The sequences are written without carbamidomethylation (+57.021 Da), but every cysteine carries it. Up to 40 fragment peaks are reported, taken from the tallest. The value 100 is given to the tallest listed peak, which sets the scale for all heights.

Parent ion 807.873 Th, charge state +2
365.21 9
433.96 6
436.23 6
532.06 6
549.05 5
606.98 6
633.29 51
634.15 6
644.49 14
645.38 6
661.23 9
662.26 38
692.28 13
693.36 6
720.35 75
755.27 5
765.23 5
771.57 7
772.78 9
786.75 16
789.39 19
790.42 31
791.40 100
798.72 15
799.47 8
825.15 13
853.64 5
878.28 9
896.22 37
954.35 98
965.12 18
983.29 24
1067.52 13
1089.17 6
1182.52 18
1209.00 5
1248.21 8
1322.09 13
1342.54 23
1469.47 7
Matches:
1) CLCDLYASPQIFK, probability 0.90
PTMs: only the fixed ones
Monoisotopic mass: 1613.7582 Da
Bond coverage: 6 of 12
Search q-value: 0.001
Source protein: Bifunctional inhibitor/plant lipid transfer protein/seed storage helical domain-containing protein (OsI_24230, A2YGC8)
Species: Oryza sativa
Observed mass: 1613.731 Da
Identified fragments:
365.21 9 <?>
433.96 6 <b3>
436.23 6 <?>
532.06 6 <b4-NH3>
549.05 5 <b4>
606.98 6 <?>
633.29 51 <?>
634.15 6 <?>
644.49 14 <?>
645.38 6 <?>
661.23 9 <?>
662.26 38 <b5>
692.28 13 <?>
693.36 6 <?>
720.35 75 <?>
755.27 5 <?>
765.23 5 <?>
771.57 7 <?>
772.78 9 <?>
786.75 16 <?>
789.39 19 <?>
790.42 31 <y7>
791.40 100 <?>
798.72 15 <precursor-H2O^2>
799.47 8 <?>
825.15 13 <b6>
853.64 5 <?>
878.28 9 <b7-H2O>
896.22 37 <b7>
954.35 98 <?>
965.12 18 <?>
983.29 24 <b8>
1067.52 13 <?>
1089.17 6 <?>
1182.52 18 <?>
1209.00 5 <?>
1248.21 8 <?>
1322.09 13 <?>
1342.54 23 <?>
1469.47 7 <?>

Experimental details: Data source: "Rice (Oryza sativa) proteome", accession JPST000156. The sample comes from Oryza sativa. Shotgun proteogenomics of undifferentiated cultured rice cells to build a proteome database that maps peptides to the rice genome and finds novel gene features. Tryptic digests were analysed unfractionated or after strong cation exchange or isoelectric focusing fractionation. Sample details: material: undifferentiated cultured cells; extract: tryptic digest; fraction: IEF fraction 1. Protease for the digest: trypsin. Instrument used: LTQ Orbitrap. Fragments were measured at unit resolution, so match them within 0.5 m/z.